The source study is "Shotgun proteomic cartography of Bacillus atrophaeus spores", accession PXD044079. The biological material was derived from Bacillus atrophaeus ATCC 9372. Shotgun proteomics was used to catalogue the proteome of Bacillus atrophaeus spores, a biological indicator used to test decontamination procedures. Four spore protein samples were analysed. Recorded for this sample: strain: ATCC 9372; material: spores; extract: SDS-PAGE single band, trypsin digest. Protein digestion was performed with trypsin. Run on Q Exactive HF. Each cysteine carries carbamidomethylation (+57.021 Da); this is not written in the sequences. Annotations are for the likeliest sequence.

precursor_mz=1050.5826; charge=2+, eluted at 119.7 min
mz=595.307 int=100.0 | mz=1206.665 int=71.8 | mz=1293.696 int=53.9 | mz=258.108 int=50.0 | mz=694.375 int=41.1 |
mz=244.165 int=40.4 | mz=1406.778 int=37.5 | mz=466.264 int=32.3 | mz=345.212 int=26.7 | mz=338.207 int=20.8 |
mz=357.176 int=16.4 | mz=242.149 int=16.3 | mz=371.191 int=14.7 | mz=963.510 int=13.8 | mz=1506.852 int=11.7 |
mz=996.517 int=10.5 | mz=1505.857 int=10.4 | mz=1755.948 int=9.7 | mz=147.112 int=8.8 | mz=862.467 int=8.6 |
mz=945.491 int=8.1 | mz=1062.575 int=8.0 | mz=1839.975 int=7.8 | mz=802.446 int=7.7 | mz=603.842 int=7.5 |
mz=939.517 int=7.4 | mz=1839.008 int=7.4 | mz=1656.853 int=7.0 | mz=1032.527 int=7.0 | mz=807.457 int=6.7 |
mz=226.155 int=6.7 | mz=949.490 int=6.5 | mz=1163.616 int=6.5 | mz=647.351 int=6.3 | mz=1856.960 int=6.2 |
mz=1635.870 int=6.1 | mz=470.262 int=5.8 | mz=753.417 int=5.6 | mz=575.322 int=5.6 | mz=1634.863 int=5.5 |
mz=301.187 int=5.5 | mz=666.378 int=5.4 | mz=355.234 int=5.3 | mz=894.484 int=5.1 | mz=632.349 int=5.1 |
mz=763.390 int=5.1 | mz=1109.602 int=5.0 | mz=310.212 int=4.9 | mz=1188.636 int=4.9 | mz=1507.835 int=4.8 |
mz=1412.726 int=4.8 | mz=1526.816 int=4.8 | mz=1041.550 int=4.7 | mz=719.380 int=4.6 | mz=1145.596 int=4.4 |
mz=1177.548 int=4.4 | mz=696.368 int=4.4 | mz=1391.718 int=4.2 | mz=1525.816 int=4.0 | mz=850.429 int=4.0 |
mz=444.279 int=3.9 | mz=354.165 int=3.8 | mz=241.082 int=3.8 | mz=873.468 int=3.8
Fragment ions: y1 +K 147.112; y2 +P 244.165; y3 +T 345.212; y4 +V 444.279; y5 +M 575.322; y7 +NL 802.446; y8 +H 939.517; y9 +G 996.517; y10 +L 1109.602; y11 +P 1206.665; y11++ 603.842; y12 +S 1293.696; y12++ 647.351; y13 +L 1406.778; y14 +V 1505.857; y14++ 753.417; y15 +E 1634.863; b3 +(-17.03)-QLI 338.207; b4 +Q 466.264; b5 +E 595.307; b6 +V 694.375; b7 +L 807.457; b8 +S 894.484; b13 1412.726; b14 +L 1525.816; b15 +M 1656.853; b16 +V 1755.948; b17 +T 1856.960; y2-H2O 226.155; y11-H2O 1188.636; y16-NH3++ 873.468; b14-H2O 1507.835; b17-H2O 1839.008; b17-NH3 1839.975; a3 310.212; a6 666.378; int(IQ) 242.149; int(QE) 258.108; int(LIQ) 355.234; int(QEV) 357.176; int(IQE) 371.191; int(IQEV) 470.262; int(PLGHNL) 632.349; y14 isotope 1506.852; b14 isotope 1526.816; y15 isotope 1635.870
Sequences that fit:
#1 (-17.03)-QLIQEVLSPLGHNLMVTPK: 0.99
Mods: cyclisation to pyroglutamate on the N-terminus; Formula: C95H158N24O27S; Precursor error: +2.7 ppm; Share of listed intensity explained: 87%; Bonds covered: 16 of 18; Protein's organism: Bacillus atrophaeus; Precursor neutral mass: 2099.151 Da; Order not shown by the fragments: Q1-I3